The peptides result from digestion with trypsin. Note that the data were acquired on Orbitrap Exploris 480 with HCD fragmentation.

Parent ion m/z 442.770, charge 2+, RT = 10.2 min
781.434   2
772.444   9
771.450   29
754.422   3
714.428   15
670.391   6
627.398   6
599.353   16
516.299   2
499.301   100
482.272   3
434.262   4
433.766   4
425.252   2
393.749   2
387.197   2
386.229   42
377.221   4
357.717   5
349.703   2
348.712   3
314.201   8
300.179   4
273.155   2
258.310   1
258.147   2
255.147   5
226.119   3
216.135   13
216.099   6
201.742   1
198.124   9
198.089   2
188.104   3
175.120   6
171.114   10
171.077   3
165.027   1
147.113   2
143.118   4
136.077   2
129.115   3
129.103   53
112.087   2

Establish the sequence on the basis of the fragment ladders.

Precursor m/z 442.770, charge 2+, neutral mass 883.525 Da.

y-ion series, C-terminus onward, starting at 19.018 (water plus a proton):
y1 175.120: +156.102 = R
y? 499.301: +324.181 = an unresolved gap
y? 627.398: +128.097 = K
y? 714.428: +87.030 = S
y? 771.450: +57.022 = G
Delta (MH+ - last y): 113.08 = L/I

With a proton (1.007) as the starting point, the b ladder from the N-terminus reads:
b2 171.114: +170.107 = tentatively A + V, or G + L/I, order unknown
b3 258.147: +87.033 = S

Together the steps give LGSK<gap 324.181>R, with each open stretch written as its mass. Mass does not tell L from I, so L stands for either.

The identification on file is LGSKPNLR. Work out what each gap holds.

324.181 = PNL (calculated 324.180)
Its calculated mass is 883.524 Da, and the precursor gives 883.525.

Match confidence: 99%
Fragment matches:
* 175.120 = y1
* 499.301 = y4
* 627.398 = y5
* 314.201 = y5++
* 714.428 = y6
* 357.717 = y6++
* 771.450 = y7
* 386.229 = y7++
* 171.114 = b2
* 258.147 = b3
* 482.272 = y4-NH3
* 348.712 = y6-H2O++
* 754.422 = y7-NH3
* 377.221 = y7-H2O++
* 143.118 = a2
* 433.766 = precursor-H2O++
* 434.262 = precursor-NH3++
* 198.124 = internal SK-H2O
* 216.135 = internal SK
* 255.147 = internal GSK-H2O
* 273.155 = internal GSK
* 112.087 = R-NH3 immonium
* 129.115 = R immonium